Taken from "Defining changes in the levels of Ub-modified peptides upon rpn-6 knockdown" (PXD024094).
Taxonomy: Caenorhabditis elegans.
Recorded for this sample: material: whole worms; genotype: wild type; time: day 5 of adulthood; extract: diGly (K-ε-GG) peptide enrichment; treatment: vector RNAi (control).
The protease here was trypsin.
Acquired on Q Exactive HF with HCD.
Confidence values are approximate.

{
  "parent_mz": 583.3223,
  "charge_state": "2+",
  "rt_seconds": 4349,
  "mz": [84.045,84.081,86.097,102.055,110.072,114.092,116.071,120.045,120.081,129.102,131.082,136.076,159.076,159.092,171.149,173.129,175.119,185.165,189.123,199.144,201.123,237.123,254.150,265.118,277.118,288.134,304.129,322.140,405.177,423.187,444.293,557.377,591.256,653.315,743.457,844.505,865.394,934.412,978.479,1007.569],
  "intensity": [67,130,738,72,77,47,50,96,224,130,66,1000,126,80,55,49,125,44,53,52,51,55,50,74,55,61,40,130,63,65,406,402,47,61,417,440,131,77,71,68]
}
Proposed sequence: TGYTWIGLVR
ID confidence: 99%
PTMs: none
Chemical formula: C55H84N14O14
Error: +0.8 ppm
Bond coverage: 6 of 9
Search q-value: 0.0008
Protein match: C-type lectin domain-containing protein (clec-266, H2KZ07)
Protein's organism: Caenorhabditis elegans
Observed mass: 1164.630 Da
Fragment annotation:
* 86.097 = L/I immonium
* 131.082 = a2
* 136.076 = Y immonium
* 159.076 = b2
* 159.092 = W immonium
* 175.119 = y1
* 237.123 = internal YT-CO
* 265.118 = internal YT
* 288.134 = internal TW
* 304.129 = b3-H2O
* 322.140 = b3
* 405.177 = b4-H2O
* 423.187 = b4
* 444.293 = y4
* 557.377 = y5
* 591.256 = b5-H2O
* 743.457 = y6
* 844.505 = y7
* 1007.569 = y8